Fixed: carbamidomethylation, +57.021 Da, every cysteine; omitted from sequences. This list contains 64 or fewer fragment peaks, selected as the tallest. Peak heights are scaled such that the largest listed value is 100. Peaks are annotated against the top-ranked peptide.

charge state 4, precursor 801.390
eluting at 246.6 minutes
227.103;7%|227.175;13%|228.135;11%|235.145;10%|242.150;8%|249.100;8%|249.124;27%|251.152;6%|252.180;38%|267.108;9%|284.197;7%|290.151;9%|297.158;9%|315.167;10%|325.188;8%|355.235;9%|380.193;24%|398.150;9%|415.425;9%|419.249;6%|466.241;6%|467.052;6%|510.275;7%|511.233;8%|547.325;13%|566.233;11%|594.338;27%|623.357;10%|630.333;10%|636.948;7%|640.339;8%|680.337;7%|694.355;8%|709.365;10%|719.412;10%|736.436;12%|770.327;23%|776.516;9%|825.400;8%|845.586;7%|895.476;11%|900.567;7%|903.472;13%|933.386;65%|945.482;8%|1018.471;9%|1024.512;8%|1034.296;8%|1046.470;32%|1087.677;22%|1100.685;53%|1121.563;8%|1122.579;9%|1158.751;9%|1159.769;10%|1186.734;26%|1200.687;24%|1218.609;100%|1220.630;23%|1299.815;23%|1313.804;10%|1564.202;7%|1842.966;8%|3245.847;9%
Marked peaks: y4 (594.34), y5 +D (709.37), y7 +SV (895.48), y8 +E (1024.51), y9 +P (1121.56), y10 +P (1218.61), b5 (566.23), b7 +GF (770.33), b8 +Y (933.39), b9 +L (1046.47), a9 (1018.47), int(LNS-H2O) (297.16), int(LNS) (315.17), int(IEH) (380.19), int(EHM) (398.15), int(IEHM) (511.23)
Assignment: ANDHQGFYLLNSIIEHMPPESVDQYRK picked at isotope +1 (80%); alternatively ANDHQGFYLLN[+0.9840]SIIEHMPPESVDQYRK (10%)
Deamidation and a 13C precursor both add about 1 Da.
From protein: Exportin-2 (CSE1L, P55060)
Species: Homo sapiens
Precursor neutral mass: 3201.531 Da (M+1 peak)

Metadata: Sample species: Homo sapiens. Conditions of this sample: material: ectopic endometriotic stromal cells; method: SILAC spike-in standard, Q Exactive LC-MS/MS. The digesting enzyme was trypsin. Fragmentation technique: HCD.